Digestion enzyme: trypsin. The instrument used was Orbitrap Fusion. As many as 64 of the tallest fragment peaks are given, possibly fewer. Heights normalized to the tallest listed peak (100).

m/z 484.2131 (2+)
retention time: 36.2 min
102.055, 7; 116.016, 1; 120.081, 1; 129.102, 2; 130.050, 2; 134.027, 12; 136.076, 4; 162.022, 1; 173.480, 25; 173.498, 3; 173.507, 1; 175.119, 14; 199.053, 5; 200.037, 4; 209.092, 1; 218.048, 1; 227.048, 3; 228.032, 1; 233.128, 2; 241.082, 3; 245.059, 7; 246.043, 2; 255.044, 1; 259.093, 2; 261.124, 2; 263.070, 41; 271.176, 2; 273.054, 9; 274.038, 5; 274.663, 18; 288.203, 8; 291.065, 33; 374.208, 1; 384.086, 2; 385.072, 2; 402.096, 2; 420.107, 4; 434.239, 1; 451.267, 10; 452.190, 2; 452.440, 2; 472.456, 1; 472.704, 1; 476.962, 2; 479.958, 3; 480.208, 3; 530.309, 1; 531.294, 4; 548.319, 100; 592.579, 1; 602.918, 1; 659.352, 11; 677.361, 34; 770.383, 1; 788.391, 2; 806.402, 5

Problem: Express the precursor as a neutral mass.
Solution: Neutral mass: 966.412 Da; formula: (m/z − 1.00728) × 2.

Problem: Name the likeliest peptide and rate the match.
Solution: {"C[+58.0055]EEPYLR": 0.99}

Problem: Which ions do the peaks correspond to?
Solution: imm E (102.055) | a1 (134.027) | imm Y (136.076) | y1 (175.119) | internal PY-CO (233.128) | internal EE-H2O (241.082) | internal EE (259.093) | internal PY (261.124) | a2 (263.070) | y2-NH3 (271.176) | b2-H2O (273.054) | y4++ (274.663) | y2 (288.203) | b2 (291.065) | internal PYL (374.208) | b3-H2O (402.096) | b3 (420.107) | y3-NH3 (434.239) | y3 (451.267) | y4-H2O (530.309) | y4-NH3 (531.294) | y4 (548.319) | y5-H2O (659.352) | y5 (677.361) | y6-H2O (788.391) | y6 (806.402)

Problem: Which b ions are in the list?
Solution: b2 and b3.

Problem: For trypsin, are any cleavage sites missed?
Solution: No missed cleavages.

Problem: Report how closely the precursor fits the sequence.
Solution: m/z (calc) = 484.2131; error = 0.0 ppm.

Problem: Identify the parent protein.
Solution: Fibulin-5 (A0A480VMY9), residues 415 to 421 (shared; other genes: 4).